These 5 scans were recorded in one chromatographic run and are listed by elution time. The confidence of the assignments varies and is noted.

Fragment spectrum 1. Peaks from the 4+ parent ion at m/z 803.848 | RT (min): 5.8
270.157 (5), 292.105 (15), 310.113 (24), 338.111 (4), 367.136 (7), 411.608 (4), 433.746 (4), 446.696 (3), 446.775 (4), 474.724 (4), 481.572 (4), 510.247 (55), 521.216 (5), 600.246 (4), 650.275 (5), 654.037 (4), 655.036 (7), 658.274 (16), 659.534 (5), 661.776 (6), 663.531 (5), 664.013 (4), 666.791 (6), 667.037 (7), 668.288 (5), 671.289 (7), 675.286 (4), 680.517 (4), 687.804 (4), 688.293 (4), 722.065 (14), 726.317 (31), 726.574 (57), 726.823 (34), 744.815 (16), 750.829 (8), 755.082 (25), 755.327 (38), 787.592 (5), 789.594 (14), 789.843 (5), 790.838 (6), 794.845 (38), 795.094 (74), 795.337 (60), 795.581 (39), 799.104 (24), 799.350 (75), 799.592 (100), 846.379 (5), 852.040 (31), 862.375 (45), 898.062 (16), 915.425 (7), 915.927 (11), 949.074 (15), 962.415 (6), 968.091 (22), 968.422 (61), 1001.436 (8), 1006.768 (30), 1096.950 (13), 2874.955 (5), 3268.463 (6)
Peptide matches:
#1 GHDGPGHGGGGHRGHDGGHSHGGDMSNRPVC[Carbamidomethyl]R via the M+1 peak, probability 0.60
Measured neutral mass: 3211.363 Da (M+1 peak)
Fragment matches: 292.105 (b3-H2O), 310.113 (b3), 367.136 (b4), 510.247 (y8++), 521.216 (b6), 658.274 (b7), 726.317 (y29++++), 726.574 (y29++++ M+1), 726.823 (y29++++ M+2), 744.815 (b16++), 755.082 (y30++++), 755.327 (y30++++ M+1), 799.104 (prec-H2O++++), 799.350 (prec-NH3++++), 852.040 (y25+++), 862.375 (y16++), 949.074 (y28+++), 968.091 (y29+++), 968.422 (y29+++ M+1), 1096.950 (b24++)

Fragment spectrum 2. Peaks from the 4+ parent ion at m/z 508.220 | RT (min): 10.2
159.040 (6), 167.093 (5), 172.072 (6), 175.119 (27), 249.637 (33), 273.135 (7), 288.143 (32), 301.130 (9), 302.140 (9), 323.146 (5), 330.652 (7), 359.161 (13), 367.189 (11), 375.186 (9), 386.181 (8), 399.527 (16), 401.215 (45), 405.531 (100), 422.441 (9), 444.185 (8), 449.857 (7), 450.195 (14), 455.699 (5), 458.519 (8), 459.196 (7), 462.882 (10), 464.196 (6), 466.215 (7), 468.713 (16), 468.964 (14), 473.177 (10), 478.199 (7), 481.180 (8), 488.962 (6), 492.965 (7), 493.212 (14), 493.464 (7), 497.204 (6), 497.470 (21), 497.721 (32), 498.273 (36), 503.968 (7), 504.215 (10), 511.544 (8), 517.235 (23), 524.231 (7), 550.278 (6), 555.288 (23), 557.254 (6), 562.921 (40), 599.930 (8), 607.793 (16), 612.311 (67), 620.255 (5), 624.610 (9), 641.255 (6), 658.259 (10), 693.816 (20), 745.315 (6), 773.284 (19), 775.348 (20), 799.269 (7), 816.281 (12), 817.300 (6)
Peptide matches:
#1 [Carbamyl]-DGQHYGDDRHGHGGPPER, probability 0.99
Chemical formula: C82H116N32O30
Monoisotopic mass: 2028.8535 Da
Bond coverage: 12 of 17
Measured neutral mass: 2028.851 Da
Fragment matches: 159.040 (b1), 175.119 (y1), 249.637 (y4++), 273.135 (int HY-CO), 301.130 (int HY), 323.146 (int GQH), 367.189 (y10+++), 375.186 (y7++), 401.215 (y3), 405.531 (y11+++), 422.441 (y15++++), 444.185 (int GDDR), 462.882 (y13+++), 466.215 (int DRHG), 468.713 (y17++++), 468.964 (y17++++ M+1), 473.177 (int HYGD), 481.180 (b4), 498.273 (y4), 503.968 (prec-NH3++++), 504.215 (prec-NH3++++ M+1), 511.544 (b14+++), 517.235 (y14+++), 550.278 (y10++), 555.288 (y5), 562.921 (y15+++), 607.793 (y11++), 612.311 (y6), 624.610 (y17+++), 641.255 (b11++), 693.816 (y13++), 775.348 (y14++), 799.269 (b7-NH3)

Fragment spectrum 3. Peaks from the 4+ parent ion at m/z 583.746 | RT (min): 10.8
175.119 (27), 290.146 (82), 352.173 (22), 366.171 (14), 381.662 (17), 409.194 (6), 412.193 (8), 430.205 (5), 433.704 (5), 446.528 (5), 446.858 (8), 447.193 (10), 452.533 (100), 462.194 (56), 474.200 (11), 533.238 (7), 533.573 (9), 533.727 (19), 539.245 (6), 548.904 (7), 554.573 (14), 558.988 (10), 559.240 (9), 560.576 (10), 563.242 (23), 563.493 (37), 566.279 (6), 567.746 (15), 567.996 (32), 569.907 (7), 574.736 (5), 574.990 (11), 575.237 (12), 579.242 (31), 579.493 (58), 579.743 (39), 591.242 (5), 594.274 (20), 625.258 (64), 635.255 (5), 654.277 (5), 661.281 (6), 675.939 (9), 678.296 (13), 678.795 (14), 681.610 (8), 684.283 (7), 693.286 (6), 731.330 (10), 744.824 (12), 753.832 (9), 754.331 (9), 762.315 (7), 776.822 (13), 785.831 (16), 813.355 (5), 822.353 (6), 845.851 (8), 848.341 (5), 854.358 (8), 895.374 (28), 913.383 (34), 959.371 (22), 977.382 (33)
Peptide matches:
#1 EGSRPMM[Oxidation]GDHRDGQHYGDDR, probability 0.50
#2 EGSRPM[Oxidation]MGDHRDGQHYGDDR, probability 0.40
The site of the modification is ambiguous.
Measured neutral mass: 2330.955 Da
Fragment matches, assuming the first: 175.119 (y1), 290.146 (y2), 381.662 (y6++), 409.194 (int DHR), 412.193 (b4-H2O), 430.205 (b4), 452.533 (y11+++), 462.194 (y4), 474.200 (y8++), 567.746 (prec-CH4SO++++), 567.996 (prec-CH4SO++++ M+1), 569.907 (b15+++), 579.242 (prec-H2O++++), 579.493 (prec-NH3++++), 579.743 (prec-NH3++++ M+1), 625.258 (y5), 678.296 (y11++), 678.795 (y11++ M+1), 681.610 (b18+++), 684.283 (b12-H2O++), 693.286 (b12++), 762.315 (y6), 776.822 (b14-H2O++), 785.831 (b14++), 845.851 (b15-NH3++), 854.358 (b15++), 913.383 (b9-CH4SO), 959.371 (b9-H2O), 977.382 (b9)

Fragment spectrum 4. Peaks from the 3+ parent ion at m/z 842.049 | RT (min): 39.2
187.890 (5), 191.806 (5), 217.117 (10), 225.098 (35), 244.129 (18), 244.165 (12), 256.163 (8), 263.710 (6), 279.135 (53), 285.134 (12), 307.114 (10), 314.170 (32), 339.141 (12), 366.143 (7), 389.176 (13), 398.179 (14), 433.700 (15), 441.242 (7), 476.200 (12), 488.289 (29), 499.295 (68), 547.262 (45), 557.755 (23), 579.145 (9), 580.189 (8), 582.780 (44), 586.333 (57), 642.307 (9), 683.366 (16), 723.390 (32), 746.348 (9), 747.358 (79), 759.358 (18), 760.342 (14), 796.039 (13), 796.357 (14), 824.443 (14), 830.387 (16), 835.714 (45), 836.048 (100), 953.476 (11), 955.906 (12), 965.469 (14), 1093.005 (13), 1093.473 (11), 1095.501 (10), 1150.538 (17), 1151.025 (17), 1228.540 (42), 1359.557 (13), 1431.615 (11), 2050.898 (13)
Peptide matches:
#1 HSGGHFTAAVQAMDC[Carbamidomethyl]ETHSPQVR via the M+1 peak, probability 0.90
Chemical formula: C104H159N35O35S2
Monoisotopic mass: 2522.1179 Da
Bond coverage: 14 of 22
Measured neutral mass: 2523.125 Da (M+1 peak)
Fragment matches: 225.098 (b2), 244.129 (int TAA), 285.134 (int HF), 339.141 (b4), 389.176 (b8-H2O++), 398.179 (b8++), 433.700 (b9++), 476.200 (b5), 499.295 (y4), 547.262 (b11++), 582.780 (b12++), 586.333 (y5), 723.390 (y6), 824.443 (y7), 835.714 (prec-H2O+++), 836.048 (prec-NH3+++), 953.476 (y8), 965.469 (b10), 1093.005 (y19++), 1095.501 (y9-H2O), 1228.540 (y10), 1359.557 (y11)

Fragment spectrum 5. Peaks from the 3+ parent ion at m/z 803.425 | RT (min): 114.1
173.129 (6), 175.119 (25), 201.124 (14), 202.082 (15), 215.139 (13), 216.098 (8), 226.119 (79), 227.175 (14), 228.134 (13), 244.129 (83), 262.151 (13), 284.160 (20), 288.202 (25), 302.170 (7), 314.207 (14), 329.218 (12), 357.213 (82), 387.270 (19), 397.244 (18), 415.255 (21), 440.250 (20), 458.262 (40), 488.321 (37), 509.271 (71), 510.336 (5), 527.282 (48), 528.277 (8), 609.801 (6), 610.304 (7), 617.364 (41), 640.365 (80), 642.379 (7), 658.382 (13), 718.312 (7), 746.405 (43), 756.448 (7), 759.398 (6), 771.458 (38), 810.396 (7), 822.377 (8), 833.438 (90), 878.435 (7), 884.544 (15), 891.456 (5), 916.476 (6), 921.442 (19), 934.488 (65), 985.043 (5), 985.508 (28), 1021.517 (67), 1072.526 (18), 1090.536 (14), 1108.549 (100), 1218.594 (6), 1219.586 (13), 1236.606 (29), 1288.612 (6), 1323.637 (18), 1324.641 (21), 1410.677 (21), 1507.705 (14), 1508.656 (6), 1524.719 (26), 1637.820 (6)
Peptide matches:
#1 [Carbamyl]-SILTSLLLNSSQSSTSEETVLR, probability 0.99
Chemical formula: C100H174N28O40
Monoisotopic mass: 2407.2442 Da
Bond coverage: 19 of 21
Measured neutral mass: 2407.253 Da
Fragment matches: 173.129 (int SL-CO), 175.119 (y1), 201.124 (int SL), 202.082 (int NS), 215.139 (int LT), 216.098 (int SQ), 226.119 (b2-H2O), 227.175 (int IL), 228.134 (int LN), 244.129 (b2), 284.160 (int LTS-H2O), 288.202 (y2), 302.170 (int LTS), 314.207 (int SLL), 329.218 (a3), 357.213 (b3), 387.270 (y3), 415.255 (int ILTS), 440.250 (b4-H2O), 458.262 (b4), 488.321 (y4), 527.282 (b5-H2O), 609.801 (y11-H2O++), 610.304 (y11-H2O++ M+1), 617.364 (y5), 640.365 (b6-H2O), 658.382 (b6), 746.405 (y6), 771.458 (b7), 810.396 (y15-H2O++), 833.438 (y7), 884.544 (b8), 916.476 (y8-H2O), 934.488 (y8), 1021.517 (y9), 1090.536 (y10-H2O), 1108.549 (y10), 1218.594 (y11-H2O), 1219.586 (y11-NH3), 1236.606 (y11), 1323.637 (y12), 1324.641 (y12 M+1), 1410.677 (y13), 1507.705 (y14-NH3), 1524.719 (y14), 1637.820 (y15)

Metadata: Species: Homo sapiens. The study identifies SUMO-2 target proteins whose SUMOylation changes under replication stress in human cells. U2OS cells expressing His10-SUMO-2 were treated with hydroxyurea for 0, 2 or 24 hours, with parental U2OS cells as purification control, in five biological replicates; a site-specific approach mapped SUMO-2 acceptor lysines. The sample was digested using trypsin. Ion dissociation was performed by HCD.